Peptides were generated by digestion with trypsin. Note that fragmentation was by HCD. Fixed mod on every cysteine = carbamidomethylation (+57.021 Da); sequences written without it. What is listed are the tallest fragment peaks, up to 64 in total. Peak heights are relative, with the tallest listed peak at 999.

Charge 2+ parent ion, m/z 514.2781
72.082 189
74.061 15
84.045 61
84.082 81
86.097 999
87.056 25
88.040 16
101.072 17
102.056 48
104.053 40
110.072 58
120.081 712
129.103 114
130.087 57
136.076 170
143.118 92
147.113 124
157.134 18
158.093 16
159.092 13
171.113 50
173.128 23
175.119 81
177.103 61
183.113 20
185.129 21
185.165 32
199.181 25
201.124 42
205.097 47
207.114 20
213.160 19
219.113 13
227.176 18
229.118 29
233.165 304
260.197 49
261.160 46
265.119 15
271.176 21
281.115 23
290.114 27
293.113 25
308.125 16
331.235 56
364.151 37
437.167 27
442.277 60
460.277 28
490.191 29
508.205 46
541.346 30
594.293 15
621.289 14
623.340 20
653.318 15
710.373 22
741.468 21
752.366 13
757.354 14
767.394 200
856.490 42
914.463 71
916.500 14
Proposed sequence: LFGSYEALK 99%
PTMs: none
Formula: C49H74N10O14
Calculated monoisotopic mass: 1026.5386 Da
Precursor mass error: +3.0 ppm
Matched intensity: 74%
Backbone bonds with an ion: 8 of 8
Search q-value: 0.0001
Precursor neutral mass: 1026.542 Da
What each peak is: 147.113 y1 +K | 260.197 y2 +L | 331.235 y3 +A | 460.277 y4 +E | 623.340 y5 +Y | 710.373 y6 +S | 767.394 y7 +G | 914.463 y8 +F | 261.160 b2 +LF | 129.103 y1-H2O | 130.087 y1-NH3 | 233.165 a2 | 157.134 internal-AL-CO | 177.103 internal-FG-CO | 185.129 internal-AL | 205.097 internal-FG | 265.119 internal-YE-CO | 290.114 internal-GSY-H2O | 293.113 internal-YE | 308.125 internal-GSY | 364.151 internal-YEA | 437.167 internal-GSYE | 84.045 E-H2O immonium | 84.082 K-NH3 immonium | 86.097 L/I immonium | 102.056 E immonium | 120.081 F immonium | 136.076 Y immonium